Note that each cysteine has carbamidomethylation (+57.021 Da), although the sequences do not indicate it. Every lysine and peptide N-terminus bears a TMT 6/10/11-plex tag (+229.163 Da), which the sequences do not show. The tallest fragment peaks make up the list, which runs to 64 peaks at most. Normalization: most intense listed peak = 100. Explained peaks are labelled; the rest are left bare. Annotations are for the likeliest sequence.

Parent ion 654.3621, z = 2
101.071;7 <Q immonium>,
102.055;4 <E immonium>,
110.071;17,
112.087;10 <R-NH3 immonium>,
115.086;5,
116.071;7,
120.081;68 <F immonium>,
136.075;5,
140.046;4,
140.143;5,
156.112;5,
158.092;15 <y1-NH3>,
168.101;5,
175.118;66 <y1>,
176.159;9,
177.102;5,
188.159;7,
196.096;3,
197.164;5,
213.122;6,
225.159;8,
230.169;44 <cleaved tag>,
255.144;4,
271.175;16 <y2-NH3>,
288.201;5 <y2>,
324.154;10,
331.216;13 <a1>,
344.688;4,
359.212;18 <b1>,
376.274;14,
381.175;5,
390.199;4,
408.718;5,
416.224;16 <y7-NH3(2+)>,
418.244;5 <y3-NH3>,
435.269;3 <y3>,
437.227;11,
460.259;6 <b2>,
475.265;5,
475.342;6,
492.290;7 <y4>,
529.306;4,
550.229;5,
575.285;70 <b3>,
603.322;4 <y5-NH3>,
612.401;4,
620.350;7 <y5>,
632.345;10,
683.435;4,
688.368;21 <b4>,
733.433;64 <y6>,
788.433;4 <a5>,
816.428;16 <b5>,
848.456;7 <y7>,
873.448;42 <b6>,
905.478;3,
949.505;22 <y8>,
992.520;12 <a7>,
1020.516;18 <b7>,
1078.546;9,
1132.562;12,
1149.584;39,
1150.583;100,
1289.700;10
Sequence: ETDIQGFLR
How sure: firm, 99%
Not ruled out: nothing close
Elemental formula: C55[13C]4H95N14[15N]O18
Error: +0.9 ppm
Bonds covered: 8 of 8
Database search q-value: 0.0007
From protein: Nuclear pore protein (NEMVEDRAFT_v1g242660, A7S3U8)
Protein's organism: Nematostella vectensis

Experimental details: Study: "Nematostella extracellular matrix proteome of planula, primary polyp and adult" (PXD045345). The sample comes from Nematostella vectensis. The sample: material: decellularized mesoglea (extracellular matrix). The enzyme used for digestion was trypsin. The spectra were recorded on Q Exactive.